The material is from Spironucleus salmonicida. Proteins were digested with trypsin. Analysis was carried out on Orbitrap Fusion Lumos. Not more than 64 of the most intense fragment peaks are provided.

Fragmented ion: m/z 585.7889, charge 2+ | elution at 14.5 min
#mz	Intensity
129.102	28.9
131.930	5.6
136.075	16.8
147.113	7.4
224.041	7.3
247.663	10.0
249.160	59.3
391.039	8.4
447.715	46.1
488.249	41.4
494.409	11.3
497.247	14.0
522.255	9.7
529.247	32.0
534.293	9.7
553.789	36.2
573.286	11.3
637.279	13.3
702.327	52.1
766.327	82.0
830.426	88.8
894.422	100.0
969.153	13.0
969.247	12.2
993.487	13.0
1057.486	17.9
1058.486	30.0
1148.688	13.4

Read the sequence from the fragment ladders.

The precursor m/z of 585.7889 at charge 2+ translates to a neutral mass of 1169.563 Da.

y series | from C-terminus | start H2O + H+ (19.018):
y1 147.113: +128.095 = K
y ion 522.255: +375.142 = a gap, not read here
y ion 637.279: +115.024 = D
y ion 766.327: +129.048 = E
y ion 894.422: +128.095 = K
y ion 1057.486: +163.064 = Y
Intact peptide (MH+) less the final y ion: 113.08 = L/I

These singly charged ions give only part of the sequence: LYKED[gap 375.142]K. Leu and Ile weigh the same, so both are written L.

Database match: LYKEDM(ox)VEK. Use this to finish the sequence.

M(ox)VE accounts for the 375.142 gap (calc. 375.146).
Whole peptide: calculated 1169.564 Da, measured 1169.563.

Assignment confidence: 0.99
Assigned peaks:
y1-H2O 129.102
Imm-Y 136.075
y1 147.113
a2 249.160
y7 2+ 447.715
y8-CH4SO 2+ 497.247
y4 522.255
y8 2+ 529.247
b4 534.293
p-CH4SO 2+ 553.789
y5-CH4SO 573.286
y5 637.279
y6-CH4SO 702.327
y6 766.327
y7-CH4SO 830.426
y7 894.422
y8-CH4SO 993.487
y8 1057.486